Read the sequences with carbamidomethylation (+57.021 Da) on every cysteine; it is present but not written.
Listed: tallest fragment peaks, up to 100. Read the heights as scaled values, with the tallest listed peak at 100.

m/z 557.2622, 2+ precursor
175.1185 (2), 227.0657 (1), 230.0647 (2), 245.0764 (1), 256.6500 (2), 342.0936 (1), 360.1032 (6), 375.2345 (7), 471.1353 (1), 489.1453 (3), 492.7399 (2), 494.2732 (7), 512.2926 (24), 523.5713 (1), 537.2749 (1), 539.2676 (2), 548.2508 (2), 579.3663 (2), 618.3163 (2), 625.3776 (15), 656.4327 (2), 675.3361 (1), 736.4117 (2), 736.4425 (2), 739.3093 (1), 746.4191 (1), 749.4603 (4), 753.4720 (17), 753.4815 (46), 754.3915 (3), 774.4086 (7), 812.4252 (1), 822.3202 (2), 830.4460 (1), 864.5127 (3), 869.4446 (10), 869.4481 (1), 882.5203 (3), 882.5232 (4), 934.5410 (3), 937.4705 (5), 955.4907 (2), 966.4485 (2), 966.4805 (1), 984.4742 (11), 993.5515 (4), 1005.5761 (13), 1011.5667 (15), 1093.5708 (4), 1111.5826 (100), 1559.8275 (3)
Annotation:
175.1185 y1
375.2345 y3
512.2926 y4
256.6500 y4(2+)
625.3776 y5
869.4481 y7
984.4742 y8
492.7399 y8(2+)
245.0764 b2
360.1032 b3
489.1453 b4
736.4117 y6-H2O
227.0657 b2-H2O
342.0936 b3-H2O
471.1353 b4-H2O
822.3202 b7-H2O
548.2508 prec-H2O(2+)
ID: [Acetyl]-SDDEIHTVR (confidence 99%)
Mods: acetylation on the N-terminus
Mass error: +0.0 ppm
Intensity explained: 24%
Cleavages seen: 7 of 8
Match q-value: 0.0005
Protein match: RRM domain-containing protein (LOC112275024, A0A2K1IPC0)
Protein's organism: Physcomitrium patens
Precursor neutral mass: 1112.510 Da
Stretches of unproven order: T7-V8

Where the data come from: Biological source: Physcomitrium patens. Digestion enzyme: trypsin. Measured on LTQ Orbitrap Velos.